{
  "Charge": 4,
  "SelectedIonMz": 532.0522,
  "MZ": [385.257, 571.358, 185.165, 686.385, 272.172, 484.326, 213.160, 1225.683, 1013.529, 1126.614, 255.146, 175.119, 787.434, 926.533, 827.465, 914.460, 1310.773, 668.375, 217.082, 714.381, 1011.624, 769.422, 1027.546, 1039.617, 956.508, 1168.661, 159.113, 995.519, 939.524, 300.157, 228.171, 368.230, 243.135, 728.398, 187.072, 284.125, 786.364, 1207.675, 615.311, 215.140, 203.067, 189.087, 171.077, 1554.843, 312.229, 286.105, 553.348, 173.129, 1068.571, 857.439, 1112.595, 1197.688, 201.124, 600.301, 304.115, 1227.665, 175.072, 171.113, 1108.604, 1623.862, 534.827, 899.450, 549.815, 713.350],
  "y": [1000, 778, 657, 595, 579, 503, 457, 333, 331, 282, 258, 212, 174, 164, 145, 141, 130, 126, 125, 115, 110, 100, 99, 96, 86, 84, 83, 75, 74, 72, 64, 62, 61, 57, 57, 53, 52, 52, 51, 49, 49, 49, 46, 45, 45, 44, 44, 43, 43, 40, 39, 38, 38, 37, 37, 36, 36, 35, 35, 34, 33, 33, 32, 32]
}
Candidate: VIVKKGDGEIEGLTDSVLPR
Reliability: 99%
Modified residues: none | Calculated mass: 2124.1790 Da | Matched intensity: 77% | Backbone bonds with an ion: 13 of 19 | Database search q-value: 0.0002 | Protein match: Small ribosomal subunit protein eS6 (rps-6, Q9NEN6) | Protein positions: 112-131 | Precursor neutral mass: 2124.180 Da
Annotated peaks:
internal GL 171.113
internal DS-CO 175.072
y1 175.119
a2 185.165
internal GE 187.072
internal TD-CO 189.087
internal DS 203.067
b2 213.160
internal LT 215.140
internal TD 217.082
internal VK 228.171
internal EI 243.135
y2-NH3 255.146
y2 272.172
internal TDS-H2O 286.105
internal GEI 300.157
internal TDS 304.115
b3 312.229
y3-NH3 368.230
y3 385.257
y4 484.326
y5-H2O 553.348
y5 571.358
y6-H2O 668.375
y6 686.385
y7-H2O 769.422
y7 787.434
b9 926.533
y9-H2O 939.524
a10 1011.624
b10 1039.617
y10-H2O 1068.571
b11 1168.661
a12 1197.688
b12-H2O 1207.675
b12 1225.683
b15 1554.843
b16-H2O 1623.862

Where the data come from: The analysed material came from Caenorhabditis elegans. Proteolysis was carried out with chymotrypsin.